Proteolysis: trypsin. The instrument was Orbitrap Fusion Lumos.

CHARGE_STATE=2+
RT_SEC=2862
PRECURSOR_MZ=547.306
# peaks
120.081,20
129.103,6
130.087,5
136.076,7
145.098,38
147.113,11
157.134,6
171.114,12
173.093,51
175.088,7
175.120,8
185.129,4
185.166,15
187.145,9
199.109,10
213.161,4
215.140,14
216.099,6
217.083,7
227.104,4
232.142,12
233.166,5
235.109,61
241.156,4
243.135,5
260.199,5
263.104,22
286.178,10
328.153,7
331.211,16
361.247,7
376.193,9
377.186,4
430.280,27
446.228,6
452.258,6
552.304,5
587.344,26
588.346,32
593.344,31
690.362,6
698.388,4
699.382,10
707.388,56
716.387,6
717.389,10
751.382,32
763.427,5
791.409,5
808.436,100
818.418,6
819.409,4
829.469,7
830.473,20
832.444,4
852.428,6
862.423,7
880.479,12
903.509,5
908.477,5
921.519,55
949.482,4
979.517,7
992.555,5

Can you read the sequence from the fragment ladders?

Precursor m/z 547.306, charge 2+, neutral mass 1092.597 Da.

With water plus a proton (19.018) as the starting point, the y ladder from the C-terminus reads:
y1 175.120: +156.102 = R
y2 232.142: +57.022 = G
y3 331.211: +99.069 = V
y4 430.280: +99.069 = V
y5 593.344: +163.064 = Y
y6 707.388: +114.044 = N
y7 808.436: +101.048 = T
y8 921.519: +113.083 = L/I
y9 992.555: +71.036 = A
What remains between the final y ion and the whole peptide (MH+)? 101.05 = T

b series, N-terminal residue first, counted from a proton (1.007):
b2 173.093: +172.086 = possibly A + T
b3 286.178: +113.085 = L/I

Matched peptide: TALTNYVVGR. Calculated mass: 1092.593 Da. Caveat: nothing in these steps tells L from I.

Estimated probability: 99%
Ions assigned: immonium Y at 136.076, a2 at 145.098, int AL-28 at 157.134, b2 at 173.093, y1 at 175.120, int AL at 185.129, int LT-28 at 187.145, int LT at 215.140, int TN at 216.099, y2 at 232.142, b3 at 286.178, y3 at 331.211, int NYV at 377.186, y4 at 430.280, y8-18^2 at 452.258, y5 at 593.344, y6-17 at 690.362, y6 at 707.388, y7-17 at 791.409, y7 at 808.436, y8-18 at 903.509, y8 at 921.519, y9 at 992.555